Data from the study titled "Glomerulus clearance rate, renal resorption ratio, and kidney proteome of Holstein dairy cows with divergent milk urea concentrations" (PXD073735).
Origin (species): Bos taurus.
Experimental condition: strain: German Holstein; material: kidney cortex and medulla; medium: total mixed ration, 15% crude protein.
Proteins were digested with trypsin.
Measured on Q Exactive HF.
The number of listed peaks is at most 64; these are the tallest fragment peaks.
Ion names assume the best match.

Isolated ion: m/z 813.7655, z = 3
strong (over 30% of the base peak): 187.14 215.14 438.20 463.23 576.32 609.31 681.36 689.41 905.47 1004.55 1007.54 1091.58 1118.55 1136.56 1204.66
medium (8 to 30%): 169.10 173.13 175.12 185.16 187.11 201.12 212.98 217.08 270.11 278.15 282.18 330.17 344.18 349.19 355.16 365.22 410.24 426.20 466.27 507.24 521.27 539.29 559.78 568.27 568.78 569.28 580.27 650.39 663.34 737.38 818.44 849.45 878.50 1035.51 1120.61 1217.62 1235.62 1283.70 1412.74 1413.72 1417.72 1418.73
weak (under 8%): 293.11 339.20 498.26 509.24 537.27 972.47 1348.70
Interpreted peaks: 278.15 is y2; 349.19 is y3; 463.23 is y4; 576.32 is y5; 689.41 is y6; 818.44 is y7; 905.47 is y8; 1004.55 is y9; 1091.58 is y10; 1204.66 is y11; 339.20 is b4; 410.24 is b5; 539.29 is b6; 681.36 is b8; 849.45 is b10; 1035.51 is b12; 1136.56 is b13; 1235.62 is b14; 1348.70 is b15; 521.27 is b6-H2O; 663.34 is b8-H2O; 1118.55 is b13-H2O; 1217.62 is b14-H2O; 1417.72 is b16-H2O; 169.10 is internal PA; 173.13 is internal TV-CO; 187.11 is internal SV; 201.12 is internal TV; 217.08 is internal SE; 330.17 is internal ETV; 355.16 is internal PAGE; 1418.73 is b16-H2O+i
Peptide call: LGPAAEAAPAGETVISVSELINAMK [0.99]
Error: +0.8 ppm
Cleavages seen: 17 of 24
Organism: Bos taurus